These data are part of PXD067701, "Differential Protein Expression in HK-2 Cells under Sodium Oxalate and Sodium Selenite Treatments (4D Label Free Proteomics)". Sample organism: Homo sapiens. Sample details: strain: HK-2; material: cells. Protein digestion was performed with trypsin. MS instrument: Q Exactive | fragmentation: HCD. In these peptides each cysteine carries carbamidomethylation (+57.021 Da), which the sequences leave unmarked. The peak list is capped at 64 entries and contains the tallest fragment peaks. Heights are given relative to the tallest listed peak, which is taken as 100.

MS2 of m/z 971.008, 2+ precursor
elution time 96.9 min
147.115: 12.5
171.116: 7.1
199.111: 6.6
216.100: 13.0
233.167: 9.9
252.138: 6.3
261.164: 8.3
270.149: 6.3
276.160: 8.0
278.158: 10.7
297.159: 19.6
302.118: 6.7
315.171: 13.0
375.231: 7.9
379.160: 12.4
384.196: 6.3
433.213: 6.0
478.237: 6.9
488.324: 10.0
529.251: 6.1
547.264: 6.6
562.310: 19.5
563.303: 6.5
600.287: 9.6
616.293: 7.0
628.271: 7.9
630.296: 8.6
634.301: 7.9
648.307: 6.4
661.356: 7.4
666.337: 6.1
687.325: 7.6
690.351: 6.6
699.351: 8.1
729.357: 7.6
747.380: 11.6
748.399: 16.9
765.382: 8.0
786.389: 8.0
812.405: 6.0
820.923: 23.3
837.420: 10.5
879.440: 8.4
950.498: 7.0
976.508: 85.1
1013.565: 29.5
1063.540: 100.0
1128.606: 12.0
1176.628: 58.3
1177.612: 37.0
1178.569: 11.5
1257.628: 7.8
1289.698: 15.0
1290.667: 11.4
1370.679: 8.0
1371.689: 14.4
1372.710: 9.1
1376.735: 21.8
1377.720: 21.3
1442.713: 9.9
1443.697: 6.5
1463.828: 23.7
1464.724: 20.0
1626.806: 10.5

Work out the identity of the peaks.
147.12 -> y1 +K, 278.16 -> y2 +M, 562.31 -> y5 +NAV, 748.40 -> y7 +SV, 879.44 -> y8 +M, 976.51 -> y9 +P, 1063.54 -> y10 +S, 1176.63 -> y11 +L, 1289.70 -> y12 +L, 1376.74 -> y13 +S, 1626.81 -> y15 +YS, 315.17 -> b3 +VSQ, 478.24 -> b4 +Y, 765.38 -> b7 +SSL, 297.16 -> b3-H2O, 547.26 -> b5-H2O, 634.30 -> b6-H2O, 747.38 -> b7-H2O, 171.12 -> AV internal, 216.10 -> SQ internal, 529.25 -> PMSVN internal, 600.29 -> PMSVNA internal

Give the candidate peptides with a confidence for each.
1. VSQYSSLLSPMSVNAVMK: near certain

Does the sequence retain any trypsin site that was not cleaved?
No.

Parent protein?
T-complex protein 1 subunit delta (CCT4, P50991), residues 176 to 193.

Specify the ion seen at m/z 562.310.
It is y5 at m/z 562.310: the last 5 residues (NAVMK), charge 1+.

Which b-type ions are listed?
b3, b4 and b7.